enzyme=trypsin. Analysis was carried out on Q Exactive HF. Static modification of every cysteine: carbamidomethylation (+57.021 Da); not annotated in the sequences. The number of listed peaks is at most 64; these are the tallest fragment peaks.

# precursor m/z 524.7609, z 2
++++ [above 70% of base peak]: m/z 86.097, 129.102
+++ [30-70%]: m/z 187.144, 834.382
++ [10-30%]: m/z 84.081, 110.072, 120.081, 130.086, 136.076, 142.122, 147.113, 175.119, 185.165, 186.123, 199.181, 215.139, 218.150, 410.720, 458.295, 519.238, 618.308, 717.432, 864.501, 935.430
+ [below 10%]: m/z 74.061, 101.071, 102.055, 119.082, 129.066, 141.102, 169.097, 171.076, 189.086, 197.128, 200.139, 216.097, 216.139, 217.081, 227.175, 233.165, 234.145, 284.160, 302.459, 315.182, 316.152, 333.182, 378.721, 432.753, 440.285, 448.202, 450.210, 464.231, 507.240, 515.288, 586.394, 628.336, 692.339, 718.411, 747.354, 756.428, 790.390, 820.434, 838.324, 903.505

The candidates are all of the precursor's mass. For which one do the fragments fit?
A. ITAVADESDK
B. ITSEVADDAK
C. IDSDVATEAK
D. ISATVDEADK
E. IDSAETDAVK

B, which is ITSEVADDAK. Count the b and y ions that match: 4 for A, 9 for B, 4 for C, 3 for D and 3 for E.

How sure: very strong, 99%
Matched peaks:
T immonium: 74.061
K-NH3 immonium: 84.081
L/I immonium: 86.097
E immonium: 102.055
y1-H2O: 129.102
y1-NH3: 130.086
y1: 147.113
int. TS-H2O: 171.076
a2: 187.144
int. TS: 189.086
b2-H2O: 197.128
y2-H2O: 200.139
b2: 215.139
int. SE: 217.081
y2: 218.150
b3-H2O: 284.160
y3-NH3: 316.152
y4: 448.202
y5: 519.238
y6: 618.308
y7: 747.354
y8: 834.382
y9: 935.430
Probably co-isolated: GKFMKPTLK, charge 2, m/z 525.31; its peaks: b2 186.123, y4 458.295, b4 464.231, y5 586.394, y6 717.432, y7 864.501, b8 903.505